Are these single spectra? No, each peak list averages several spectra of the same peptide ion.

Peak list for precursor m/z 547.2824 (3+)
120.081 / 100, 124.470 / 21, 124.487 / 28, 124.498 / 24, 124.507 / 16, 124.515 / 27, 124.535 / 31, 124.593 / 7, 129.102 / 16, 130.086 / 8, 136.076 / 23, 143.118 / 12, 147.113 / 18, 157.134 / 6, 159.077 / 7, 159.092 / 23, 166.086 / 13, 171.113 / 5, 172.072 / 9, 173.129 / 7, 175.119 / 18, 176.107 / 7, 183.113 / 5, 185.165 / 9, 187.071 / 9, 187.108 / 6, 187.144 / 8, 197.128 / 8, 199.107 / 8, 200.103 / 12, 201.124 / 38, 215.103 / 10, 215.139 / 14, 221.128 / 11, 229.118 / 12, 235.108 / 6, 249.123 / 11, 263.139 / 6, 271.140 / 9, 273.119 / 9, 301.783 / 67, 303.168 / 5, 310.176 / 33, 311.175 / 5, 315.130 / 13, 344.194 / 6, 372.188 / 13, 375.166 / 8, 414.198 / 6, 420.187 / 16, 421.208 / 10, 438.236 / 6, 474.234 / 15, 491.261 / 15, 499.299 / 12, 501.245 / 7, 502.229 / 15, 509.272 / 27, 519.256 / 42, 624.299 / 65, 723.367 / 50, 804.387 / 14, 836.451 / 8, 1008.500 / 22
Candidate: FTGNVIGDIVDAQYK, probability 99%
Modified residues: none
Monoisotopic mass: 1638.8253 Da
Backbone bonds with an ion: 11 of 14
Order not fixed by the main ion series: F1-T2, G3-N4, G7-D8
Identified fragments: 120.081 imm(F), 129.102 y1-H2O, 130.086 y1-NH3, 136.076 imm(Y), 143.118 internal IG-CO, 147.113 y1, 159.077 internal TG, 171.113 internal IG, 172.072 internal GN, 187.071 internal DA, 187.108 internal VD-CO, 200.103 internal AQ, 201.124 internal DI-CO, 215.103 internal VD, 221.128 a2, 229.118 internal DI, 249.123 b2, 271.140 internal GNV, 273.119 internal TGN, 310.176 y2, 311.175 y2 iso1, 315.130 internal DAQ, 372.188 internal TGNV, 414.198 internal VDAQ, 420.187 b4, 421.208 y3-NH3, 438.236 y3, 491.261 y4-H2O, 501.245 b5-H2O, 502.229 b5-NH3, 509.272 y4, 519.256 b5, 624.299 y5, 723.367 y6, 804.387 b8, 836.451 y7, 1008.500 y9

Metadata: This one is from Escherichia coli. Fragmentation by HCD.